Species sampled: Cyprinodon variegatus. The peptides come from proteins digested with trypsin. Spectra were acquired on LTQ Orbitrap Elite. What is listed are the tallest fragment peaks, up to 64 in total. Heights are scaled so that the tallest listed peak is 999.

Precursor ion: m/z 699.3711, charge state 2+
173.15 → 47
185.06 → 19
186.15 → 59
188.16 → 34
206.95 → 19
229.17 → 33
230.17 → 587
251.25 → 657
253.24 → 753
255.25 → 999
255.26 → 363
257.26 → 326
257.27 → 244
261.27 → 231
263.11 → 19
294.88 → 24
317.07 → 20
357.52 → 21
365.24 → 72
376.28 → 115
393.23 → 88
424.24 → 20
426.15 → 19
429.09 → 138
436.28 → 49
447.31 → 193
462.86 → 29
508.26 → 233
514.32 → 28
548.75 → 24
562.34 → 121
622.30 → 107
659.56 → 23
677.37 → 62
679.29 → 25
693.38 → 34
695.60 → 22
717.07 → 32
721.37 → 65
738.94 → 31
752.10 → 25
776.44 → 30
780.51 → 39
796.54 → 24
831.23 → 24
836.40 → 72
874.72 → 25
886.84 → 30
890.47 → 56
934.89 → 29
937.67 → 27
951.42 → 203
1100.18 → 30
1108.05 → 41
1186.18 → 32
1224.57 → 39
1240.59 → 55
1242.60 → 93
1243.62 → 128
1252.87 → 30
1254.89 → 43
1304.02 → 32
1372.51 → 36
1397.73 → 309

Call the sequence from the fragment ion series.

Precursor neutral mass is 1396.728 Da (m/z 699.3711, charge state 2+).

y series read C-terminus first; origin at water plus a proton (19.018):
y1 376.28: +357.26 = K(+229.16)
y2 447.31: +71.03 = A
y3 562.34: +115.03 = D
y4 677.37: +115.03 = D
y5 776.44: +99.07 = V
y6 890.47: +114.03 = N
Subtracting the last y ion from MH+: 507.26 = a gap that could be D + Y, or F + M, after taking off the terminal +229.16

In the b series, reading runs from the N-terminus and begins at a proton (1.007):
b1 393.23: +392.22 = Y with the terminal +229.16
b2 508.26: +115.03 = D
b3 622.30: +114.04 = N
b4 721.37: +99.07 = V
b5 836.40: +115.03 = D
b6 951.42: +115.02 = D
The gap from the last b ion to the whole peptide (MH+, less water) is 428.30, which corresponds to a gap that could be A + K(+229.16)

The peptide comes out as [+229.1629]-YDNVDDAK[+229.1629], calculated mass 1396.724 Da.

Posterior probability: 99%
Labelled peaks:
| m/z | ion |
|---|---|
| 230.17 | cleaved tag |
| 1397.73 | precursor |
| 508.26 | b2 |
| 951.42 | b6 |
| 447.31 | y2 |
| 562.34 | y3 |
| 376.28 | y1 |
| 622.30 | b3 |
| 393.23 | b1 |
| 836.40 | b5 |
| 365.24 | a1 |
| 721.37 | b4 |
| 677.37 | y4 |
| 890.47 | y6 |
| 693.38 | a4 |
| 776.44 | y5 |